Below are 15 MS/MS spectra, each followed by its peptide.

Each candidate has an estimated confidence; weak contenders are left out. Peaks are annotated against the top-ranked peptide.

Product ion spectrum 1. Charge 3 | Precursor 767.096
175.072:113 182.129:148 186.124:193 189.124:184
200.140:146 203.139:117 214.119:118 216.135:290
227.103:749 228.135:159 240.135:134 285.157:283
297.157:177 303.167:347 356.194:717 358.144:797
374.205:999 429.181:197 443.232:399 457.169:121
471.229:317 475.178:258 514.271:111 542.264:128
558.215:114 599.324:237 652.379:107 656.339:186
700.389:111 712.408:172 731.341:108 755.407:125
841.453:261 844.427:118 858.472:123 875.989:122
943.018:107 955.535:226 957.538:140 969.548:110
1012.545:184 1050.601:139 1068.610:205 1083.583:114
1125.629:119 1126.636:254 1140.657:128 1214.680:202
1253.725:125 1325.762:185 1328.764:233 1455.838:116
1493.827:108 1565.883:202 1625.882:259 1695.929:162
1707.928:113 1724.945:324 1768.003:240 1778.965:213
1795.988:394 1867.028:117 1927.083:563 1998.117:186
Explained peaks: y2 +AL at 203.139, y8 at 858.472, y9 +V at 957.538, y11 +EK at 1214.680, b2 +SS at 175.072, b3 +K at 303.167, b4 +A at 374.205, b7 +PEM at 731.341, b8 +I at 844.427, y10-NH3 at 1068.610, b3-H2O at 285.157, b4-H2O at 356.194, b13-H2O²⁺ at 712.408, int PEM at 358.144, int APEM at 429.181, int PEMI at 471.229, int PEMIK at 599.324
First choice: SSKAPEMIKIEKVGEKQNVAL
Chance of being right: 0.90
Not ruled out: nothing close
Mods: none; Explained intensity: 36%; Observed mass: 2298.266 Da

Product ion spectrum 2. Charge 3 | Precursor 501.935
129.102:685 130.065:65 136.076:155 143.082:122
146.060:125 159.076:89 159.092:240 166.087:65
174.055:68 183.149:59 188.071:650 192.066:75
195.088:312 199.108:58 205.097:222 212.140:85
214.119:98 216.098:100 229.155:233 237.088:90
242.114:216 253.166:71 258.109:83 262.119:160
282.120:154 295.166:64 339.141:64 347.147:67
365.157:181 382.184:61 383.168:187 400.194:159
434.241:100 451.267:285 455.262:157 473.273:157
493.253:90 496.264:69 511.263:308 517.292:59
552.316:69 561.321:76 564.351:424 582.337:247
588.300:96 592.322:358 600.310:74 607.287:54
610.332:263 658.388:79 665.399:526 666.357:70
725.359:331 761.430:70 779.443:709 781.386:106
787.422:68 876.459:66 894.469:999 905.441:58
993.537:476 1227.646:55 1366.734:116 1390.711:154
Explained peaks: y2 +YL at 295.166, y3 +R at 451.267, y4 +I at 564.351, y5 +T at 665.399, y6 +N at 779.443, y7 +D at 894.469, y8 +V at 993.537, y9²⁺ +K at 561.321, y12 +GST at 1366.734, b2 +HG at 195.088, b3 +S at 282.120, b4 +T at 383.168, b5 +K at 511.263, b6 +V at 610.332, b7 +D at 725.359, y3-NH3 at 434.241, y6-H2O at 761.430, y7-H2O at 876.459, y9-H2O²⁺ at 552.316, b4-H2O at 365.157, b5-H2O at 493.253, b6-H2O at 592.322, a6 at 582.337, prec-NH3³⁺ at 496.264, int NT at 216.098, imm. Y at 136.076
First choice: HGSTKVDNTIRYL
Chance of being right: 0.99
Not ruled out: nothing close
Mods: none; Explained intensity: 57%; Observed mass: 1502.783 Da

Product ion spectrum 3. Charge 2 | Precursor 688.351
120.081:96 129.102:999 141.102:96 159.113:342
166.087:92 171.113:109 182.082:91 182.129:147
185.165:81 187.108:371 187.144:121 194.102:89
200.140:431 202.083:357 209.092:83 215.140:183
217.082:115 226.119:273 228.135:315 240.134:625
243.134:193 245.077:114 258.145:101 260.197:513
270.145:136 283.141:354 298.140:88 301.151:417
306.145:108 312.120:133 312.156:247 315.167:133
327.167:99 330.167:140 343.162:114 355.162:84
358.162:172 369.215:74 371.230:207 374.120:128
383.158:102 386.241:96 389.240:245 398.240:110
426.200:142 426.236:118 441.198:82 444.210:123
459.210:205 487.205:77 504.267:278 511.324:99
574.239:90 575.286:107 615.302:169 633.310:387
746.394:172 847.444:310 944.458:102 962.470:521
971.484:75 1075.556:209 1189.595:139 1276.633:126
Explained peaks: y2 +KL at 260.197, y3 +E at 389.240, y4 +D at 504.267, y5 +E at 633.310, y6 +I at 746.394, y7 +T at 847.444, y8 +D at 962.470, y9 +L at 1075.556, y10 +N at 1189.595, y11 +S at 1276.633, b2 +VS at 187.108, b3 +N at 301.151, y3-H2O at 371.230, y5-H2O at 615.302, y8-H2O at 944.458, b3-H2O at 283.141, a2 at 159.113, int LDT-H2O at 312.156, int SNL at 315.167, int LDT at 330.167, int NLD at 343.162, int IED at 358.162, int EDE at 374.120, int NLDT at 444.210, int DTIE at 459.210, int IEDE at 487.205
First choice: VSNLDTIEDEKL
Chance of being right: 0.99
Not ruled out: nothing close
Mods: none; Explained intensity: 49%; Observed mass: 1374.687 Da

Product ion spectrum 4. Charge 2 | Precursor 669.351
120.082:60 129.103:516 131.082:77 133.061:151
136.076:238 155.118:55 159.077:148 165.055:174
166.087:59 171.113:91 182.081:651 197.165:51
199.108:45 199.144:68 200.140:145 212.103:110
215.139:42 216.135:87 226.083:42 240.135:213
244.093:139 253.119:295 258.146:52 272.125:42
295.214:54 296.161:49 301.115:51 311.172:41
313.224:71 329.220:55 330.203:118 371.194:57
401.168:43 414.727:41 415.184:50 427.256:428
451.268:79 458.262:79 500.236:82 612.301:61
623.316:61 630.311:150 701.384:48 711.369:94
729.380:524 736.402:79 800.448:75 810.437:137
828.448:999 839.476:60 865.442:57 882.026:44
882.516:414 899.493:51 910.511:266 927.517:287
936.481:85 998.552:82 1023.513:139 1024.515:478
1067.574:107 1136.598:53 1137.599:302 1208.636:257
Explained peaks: y1 +Y at 182.081, y2 +A at 253.119, b2 +SK at 216.135, b3 +I at 329.220, b4 +E at 458.262, b6 +GD at 630.311, b7 +V at 729.380, b8 +V at 828.448, b8²⁺ at 414.727, b9 +V at 927.517, b10 +A at 998.552, b2-NH3 at 199.108, b6-H2O at 612.301, b7-H2O at 711.369, b8-H2O at 810.437, b11-H2O at 1067.574, a7 at 701.384, a8 at 800.448, int AS-CO at 131.082, int AS at 159.077, int VA at 171.113, int VV at 199.144, int VAS-H2O at 240.135, int VAS at 258.146, int GDV at 272.125, int GDVV at 371.194, int EGDV at 401.168, int IEGD at 415.184, imm. Y at 136.076
First choice: SKIEGDVVVASAY
Chance of being right: 0.99
Not ruled out: nothing close
Mods: none; Explained intensity: 50%; Observed mass: 1336.687 Da

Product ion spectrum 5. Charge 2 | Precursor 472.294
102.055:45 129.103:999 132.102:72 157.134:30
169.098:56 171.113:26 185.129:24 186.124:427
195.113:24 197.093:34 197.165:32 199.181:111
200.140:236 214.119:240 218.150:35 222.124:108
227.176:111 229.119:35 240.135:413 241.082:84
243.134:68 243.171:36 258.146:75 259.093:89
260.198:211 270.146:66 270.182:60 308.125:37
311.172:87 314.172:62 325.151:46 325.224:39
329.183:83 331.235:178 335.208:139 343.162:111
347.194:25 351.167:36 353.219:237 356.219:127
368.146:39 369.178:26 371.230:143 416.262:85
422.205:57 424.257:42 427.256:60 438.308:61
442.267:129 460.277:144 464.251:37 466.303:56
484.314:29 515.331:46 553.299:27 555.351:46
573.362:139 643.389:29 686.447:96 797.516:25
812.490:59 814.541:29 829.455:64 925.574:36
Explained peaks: y1 +I at 132.102, y2 +K at 260.198, y3 +A at 331.235, y4 +E at 460.277, y5 +I at 573.362, y6 +L at 686.447, y7 +K at 814.541, b2 +EK at 258.146, b3 +L at 371.230, b4 +I at 484.314, b7 +EAK at 812.490, y2-NH3 at 243.171, y4-H2O at 442.267, y5-H2O at 555.351, y7-NH3 at 797.516, b2-H2O at 240.135, b3-H2O at 353.219, b4-H2O at 466.303, a1 at 102.055, int EAK-H2O at 311.172, int IEA at 314.172, int EAK at 329.183, int LIE at 356.219, int LIEA at 427.256
First choice: EKLIEAKI
Chance of being right: 0.99
Not ruled out: nothing close
Mods: none; Explained intensity: 40%; Observed mass: 942.573 Da

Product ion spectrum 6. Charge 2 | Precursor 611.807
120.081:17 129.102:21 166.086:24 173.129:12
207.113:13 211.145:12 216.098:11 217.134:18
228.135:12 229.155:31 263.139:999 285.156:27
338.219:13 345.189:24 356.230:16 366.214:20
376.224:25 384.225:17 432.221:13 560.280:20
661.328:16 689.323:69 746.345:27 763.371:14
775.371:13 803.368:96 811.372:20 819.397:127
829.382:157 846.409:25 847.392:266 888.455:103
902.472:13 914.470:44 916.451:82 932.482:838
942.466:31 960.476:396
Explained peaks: y1 +F at 166.086, y2 +P at 263.139, y3 +L at 376.224, b3 +STR at 345.189, b4 +S at 432.221, b5 +Q at 560.280, b6 +E at 689.323, b7 +G at 746.345, b8 +T at 847.392, b9 +L at 960.476, b8-H2O at 829.382, b9-H2O at 942.466, a6 at 661.328, a8 at 819.397, a9 at 932.482, int LP at 211.145, int SQ at 216.098, imm. F at 120.081
First choice: STRSQEGTLPF
Chance of being right: 0.99
Not ruled out: nothing close
Mods: none; Explained intensity: 83%; Observed mass: 1221.599 Da

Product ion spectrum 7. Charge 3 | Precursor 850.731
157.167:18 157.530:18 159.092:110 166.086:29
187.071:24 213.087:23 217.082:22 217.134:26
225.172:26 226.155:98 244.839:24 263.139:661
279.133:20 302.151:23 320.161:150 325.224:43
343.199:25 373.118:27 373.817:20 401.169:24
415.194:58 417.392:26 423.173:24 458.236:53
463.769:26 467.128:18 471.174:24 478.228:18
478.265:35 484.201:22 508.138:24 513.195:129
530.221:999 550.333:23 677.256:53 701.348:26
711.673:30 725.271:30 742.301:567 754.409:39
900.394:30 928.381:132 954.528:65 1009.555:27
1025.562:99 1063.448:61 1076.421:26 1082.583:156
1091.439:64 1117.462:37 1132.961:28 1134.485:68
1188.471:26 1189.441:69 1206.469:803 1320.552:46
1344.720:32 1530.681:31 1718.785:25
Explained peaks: y1 +F at 166.086, y2 +P at 263.139, y3 +G at 320.161, y13 at 1344.720, b3 +REE at 415.194, b4 +D at 530.221, b6 +PD at 742.301, b7 +W at 928.381, b8 +Y at 1091.439, b9 +D at 1206.469, b12 +PKV at 1530.681, y3-H2O at 302.151, b4-NH3 at 513.195, b6-NH3 at 725.271, b9-H2O at 1188.471, b9-NH3 at 1189.441, a8 at 1063.448, int GE at 187.071, int DP at 213.087, int ES at 217.082, int PK at 226.155, int PKV at 325.224, int VKD at 343.199, int EEDP at 471.174, int PDWYD at 677.256, imm. W at 159.092
First choice: REEDPDWYDPKVKDGESLAGPF
Chance of being right: 0.90
Not ruled out: nothing close
Mods: none; Explained intensity: 78%; Observed mass: 2549.171 Da

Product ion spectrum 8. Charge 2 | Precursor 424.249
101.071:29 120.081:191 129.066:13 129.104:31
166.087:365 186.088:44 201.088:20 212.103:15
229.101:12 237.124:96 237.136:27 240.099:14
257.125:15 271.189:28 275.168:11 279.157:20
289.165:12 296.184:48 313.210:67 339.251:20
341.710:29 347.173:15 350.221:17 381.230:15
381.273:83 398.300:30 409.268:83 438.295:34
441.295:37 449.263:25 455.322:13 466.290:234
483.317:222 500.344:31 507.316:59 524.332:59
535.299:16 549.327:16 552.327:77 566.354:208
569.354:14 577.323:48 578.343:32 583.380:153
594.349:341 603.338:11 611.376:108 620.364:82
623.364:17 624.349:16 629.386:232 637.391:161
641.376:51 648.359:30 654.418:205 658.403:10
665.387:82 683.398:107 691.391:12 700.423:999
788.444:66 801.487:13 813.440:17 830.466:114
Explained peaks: y1 +F at 166.087, y2 +A at 237.124, y6 at 691.391, b2 +RR at 313.210, b4 +IG at 483.317, b5 +Q at 611.376, b6²⁺ +A at 341.710, y3-H2O at 347.173, b2-NH3 at 296.184, b3-NH3 at 409.268, b4-NH3 at 466.290, b5-NH3 at 594.349, b6-NH3 at 665.387, a3 at 398.300, a4 at 455.322, a5 at 583.380, int GQA at 257.125, imm. Q at 101.071, imm. F at 120.081
First choice: RRIGQAF
Chance of being right: 0.99
Not ruled out: nothing close
Mods: none; Explained intensity: 40%; Observed mass: 846.483 Da

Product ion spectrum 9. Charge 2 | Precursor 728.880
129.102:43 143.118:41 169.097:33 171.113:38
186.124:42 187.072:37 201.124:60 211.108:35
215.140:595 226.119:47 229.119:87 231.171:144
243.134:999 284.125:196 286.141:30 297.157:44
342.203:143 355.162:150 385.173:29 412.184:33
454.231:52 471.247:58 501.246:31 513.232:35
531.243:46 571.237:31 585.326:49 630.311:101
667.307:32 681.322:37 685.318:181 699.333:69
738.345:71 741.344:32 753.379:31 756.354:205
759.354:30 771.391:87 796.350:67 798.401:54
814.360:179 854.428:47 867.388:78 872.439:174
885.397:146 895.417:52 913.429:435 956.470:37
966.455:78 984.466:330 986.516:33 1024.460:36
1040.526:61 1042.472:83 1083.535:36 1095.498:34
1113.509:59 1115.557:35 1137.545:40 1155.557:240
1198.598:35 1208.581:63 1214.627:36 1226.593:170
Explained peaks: y2 +VL at 231.171, y6 at 585.326, y10 at 986.516, y11 +E at 1115.557, y12 +V at 1214.627, b2 +IE at 243.134, b3 +V at 342.203, b4 +E at 471.247, b7 +GKD at 771.391, b8 +T at 872.439, b10 +PA at 1040.526, b11 +D at 1155.557, b12 +A at 1226.593, b7-H2O at 753.379, b8-H2O at 854.428, b11-H2O at 1137.545, b12-H2O at 1208.581, a2 at 215.140, a12 at 1198.598, int AV-CO at 143.118, int PA at 169.097, int AV at 171.113, int GK at 186.124, int EG at 187.072, int EV-CO at 201.124, int EV-H2O at 211.108, int EV at 229.119, int PAD at 284.125, int VEG at 286.141, int PADA at 355.162, int DTPA at 385.173, int PADAV at 454.231
First choice: IEVEGKDTPADAVL
Chance of being right: 0.99
Not ruled out: nothing close
Mods: none; Explained intensity: 58%; Observed mass: 1455.745 Da

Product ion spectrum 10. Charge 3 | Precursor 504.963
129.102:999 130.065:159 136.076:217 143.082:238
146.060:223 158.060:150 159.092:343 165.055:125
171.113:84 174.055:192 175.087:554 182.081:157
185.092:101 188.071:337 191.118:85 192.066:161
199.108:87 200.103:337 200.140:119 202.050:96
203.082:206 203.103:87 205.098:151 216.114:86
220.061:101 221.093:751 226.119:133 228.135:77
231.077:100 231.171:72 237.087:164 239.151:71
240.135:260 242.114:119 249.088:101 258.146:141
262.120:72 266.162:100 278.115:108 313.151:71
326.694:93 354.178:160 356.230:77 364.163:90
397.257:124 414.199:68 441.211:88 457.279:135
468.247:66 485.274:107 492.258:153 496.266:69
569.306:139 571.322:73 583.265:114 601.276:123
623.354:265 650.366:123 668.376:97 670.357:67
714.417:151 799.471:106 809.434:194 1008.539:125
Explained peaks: y2 +VL at 231.171, y7 at 799.471, b2 +[Acetyl]-SK at 258.146, b4 +NI at 485.274, b6 +KT at 714.417, b2-H2O at 240.135, b3-H2O at 354.178, b4-NH3 at 468.247, b10-NH3²⁺ at 569.306, a4 at 457.279
First choice: [Acetyl]-SKNIKTPTNQKVL
Chance of being right: 0.90
Not ruled out: nothing close
Mods: acetylation on the N-terminus; Explained intensity: 13%; Observed mass: 1511.867 Da

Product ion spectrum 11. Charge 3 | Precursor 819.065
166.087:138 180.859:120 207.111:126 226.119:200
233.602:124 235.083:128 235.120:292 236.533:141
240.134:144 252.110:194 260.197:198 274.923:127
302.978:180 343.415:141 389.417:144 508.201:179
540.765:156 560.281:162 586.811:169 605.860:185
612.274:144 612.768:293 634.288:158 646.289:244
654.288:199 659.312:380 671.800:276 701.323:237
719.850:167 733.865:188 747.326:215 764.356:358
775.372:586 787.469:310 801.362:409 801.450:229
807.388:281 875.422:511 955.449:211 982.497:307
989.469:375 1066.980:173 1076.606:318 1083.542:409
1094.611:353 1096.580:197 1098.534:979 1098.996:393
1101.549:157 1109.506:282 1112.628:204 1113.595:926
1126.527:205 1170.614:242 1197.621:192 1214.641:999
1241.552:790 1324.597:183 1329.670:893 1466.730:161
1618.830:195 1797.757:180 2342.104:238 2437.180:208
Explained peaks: y2 +KL at 260.197, y6 at 787.469, y9 +PND at 1113.595, y10 +T at 1214.641, y11 +D at 1329.670, y12 +H at 1466.730, y12²⁺ at 733.865, b7 at 747.326, b8 +K at 875.422, b9 +N at 989.469, b10 +H at 1126.527, b11 +D at 1241.552, b12²⁺ +T at 671.800, y10-NH3 at 1197.621, b10-NH3 at 1109.506, b11-H2O²⁺ at 612.274, b11-NH3²⁺ at 612.768, b12-H2O at 1324.597, a10 at 1098.534, int NH at 252.110
First choice: RGESESTKNHDTPNDRELEKL
Chance of being right: 0.90
Not ruled out: nothing close
Mods: none; Explained intensity: 46%; Observed mass: 2454.173 Da

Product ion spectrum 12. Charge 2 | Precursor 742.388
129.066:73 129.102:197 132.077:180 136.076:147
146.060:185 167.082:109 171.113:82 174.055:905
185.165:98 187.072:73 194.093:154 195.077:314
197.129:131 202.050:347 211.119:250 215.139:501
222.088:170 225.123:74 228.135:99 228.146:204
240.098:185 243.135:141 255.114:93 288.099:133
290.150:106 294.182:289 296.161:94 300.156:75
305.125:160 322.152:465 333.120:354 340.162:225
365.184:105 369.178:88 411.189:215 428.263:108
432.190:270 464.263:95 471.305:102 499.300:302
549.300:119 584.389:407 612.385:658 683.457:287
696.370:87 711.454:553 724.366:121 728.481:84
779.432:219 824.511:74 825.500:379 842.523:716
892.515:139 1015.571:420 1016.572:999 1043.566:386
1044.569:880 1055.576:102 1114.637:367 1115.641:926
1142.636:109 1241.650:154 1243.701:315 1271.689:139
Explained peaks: y2 +KF at 294.182, y7 at 779.432, y8 +I at 892.515, y9 +Y at 1055.576, y11 +AD at 1241.650, b2 +EL at 243.135, b2-H2O at 225.123, b3-H2O at 296.161, b4-H2O at 411.189, a2 at 215.139, imm. Y at 136.076
First choice: ELADYIGLDTVKF
Chance of being right: 0.90
Not ruled out: nothing close
Mods: none; Explained intensity: 13%; Observed mass: 1482.761 Da

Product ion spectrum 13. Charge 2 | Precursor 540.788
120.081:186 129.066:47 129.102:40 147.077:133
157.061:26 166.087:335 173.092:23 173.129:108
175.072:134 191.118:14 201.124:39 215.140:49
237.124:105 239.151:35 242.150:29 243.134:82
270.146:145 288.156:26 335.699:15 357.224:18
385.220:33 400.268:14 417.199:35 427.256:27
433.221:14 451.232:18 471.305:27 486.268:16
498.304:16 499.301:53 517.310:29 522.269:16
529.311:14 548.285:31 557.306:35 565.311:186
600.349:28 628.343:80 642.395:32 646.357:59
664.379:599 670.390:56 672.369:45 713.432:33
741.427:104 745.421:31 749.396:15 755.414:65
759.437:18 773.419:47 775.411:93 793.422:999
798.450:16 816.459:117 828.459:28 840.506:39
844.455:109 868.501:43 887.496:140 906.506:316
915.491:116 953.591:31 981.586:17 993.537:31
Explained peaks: y1 +F at 166.087, y2 +A at 237.124, y5 +RTA at 565.311, y6 +V at 664.379, y7 +E at 793.422, y8 +I at 906.506, y9 +S at 993.537, b2 +SS at 175.072, b3 +I at 288.156, b4 +E at 417.199, b6 +VR at 672.369, b7 +T at 773.419, b8 +A at 844.455, b9 +A at 915.491, y5-NH3 at 548.285, y7-H2O at 775.411, b2-H2O at 157.061, b3-H2O at 270.146, a2 at 147.077, a7 at 745.421, a8 at 816.459, a9 at 887.496, int TA at 173.092, int SI-CO at 173.129, int SI at 201.124, int IE-CO at 215.140, int IE at 243.134, int VRT at 357.224, int EVR at 385.220, int EVRT at 486.268, int IEVR at 498.304, imm. F at 120.081
First choice: SSIEVRTAAF
Chance of being right: 0.99
Not ruled out: nothing close
Mods: none; Explained intensity: 80%; Observed mass: 1079.561 Da

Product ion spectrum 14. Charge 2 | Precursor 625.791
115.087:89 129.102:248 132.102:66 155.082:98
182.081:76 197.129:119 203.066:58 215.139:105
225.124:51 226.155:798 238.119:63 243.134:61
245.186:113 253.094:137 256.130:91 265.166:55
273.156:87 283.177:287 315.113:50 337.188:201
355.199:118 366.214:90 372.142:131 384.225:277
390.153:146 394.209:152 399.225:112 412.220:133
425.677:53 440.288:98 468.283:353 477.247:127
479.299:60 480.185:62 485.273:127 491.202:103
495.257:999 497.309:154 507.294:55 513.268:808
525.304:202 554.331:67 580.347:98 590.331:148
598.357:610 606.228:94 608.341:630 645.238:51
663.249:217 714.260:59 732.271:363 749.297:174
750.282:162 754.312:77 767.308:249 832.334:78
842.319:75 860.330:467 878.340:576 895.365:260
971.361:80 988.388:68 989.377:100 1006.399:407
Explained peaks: y1 +L at 132.102, y2 +I at 245.186, b2 +DH at 253.094, b3 +H at 390.153, b4 +T at 491.202, b5 +D at 606.228, b6 +G at 663.249, b7 +S at 750.282, b8 +Q at 878.340, b9 +Q at 1006.399, b3-H2O at 372.142, b6-H2O at 645.238, b7-H2O at 732.271, b8-H2O at 860.330, b9-H2O at 988.388, b9-NH3 at 989.377
First choice: DHHTDGSQQIL
Chance of being right: 0.99
Not ruled out: nothing close
Mods: none; Explained intensity: 26%; Observed mass: 1249.567 Da

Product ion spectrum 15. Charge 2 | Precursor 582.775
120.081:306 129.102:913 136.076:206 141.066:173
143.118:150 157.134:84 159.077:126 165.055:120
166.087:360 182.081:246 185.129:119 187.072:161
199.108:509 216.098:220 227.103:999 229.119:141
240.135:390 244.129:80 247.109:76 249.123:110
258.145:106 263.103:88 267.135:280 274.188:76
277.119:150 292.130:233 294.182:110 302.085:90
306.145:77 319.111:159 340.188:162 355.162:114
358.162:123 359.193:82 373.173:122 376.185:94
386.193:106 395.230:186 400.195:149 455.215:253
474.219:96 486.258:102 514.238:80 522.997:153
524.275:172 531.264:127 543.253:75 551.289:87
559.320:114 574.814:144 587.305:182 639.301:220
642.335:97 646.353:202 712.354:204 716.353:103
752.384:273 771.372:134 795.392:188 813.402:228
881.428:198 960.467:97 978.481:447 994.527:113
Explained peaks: y1 +F at 166.087, y2 +T at 267.135, y3 +K at 395.230, y4 +E at 524.275, y5 +D at 639.301, y6 +I at 752.384, y7 +E at 881.428, y8 +P at 978.481, b2 +AD at 187.072, y2-H2O at 249.123, y8-H2O at 960.467, a2 at 159.077, int PEI at 340.188, int DEK-H2O at 355.162, int EID at 358.162, int EKT at 359.193, int DEK at 373.173, int DPEI at 455.215, int DEKT at 474.219, int IDEK at 486.258, int PEIDEK at 712.354, imm. F at 120.081
First choice: ADPEIDEKTF
Chance of being right: 0.99
Not ruled out: nothing close
Mods: none; Explained intensity: 35%; Observed mass: 1163.535 Da

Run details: The analysed material came from Caenorhabditis elegans. The proteins were cleaved with chymotrypsin.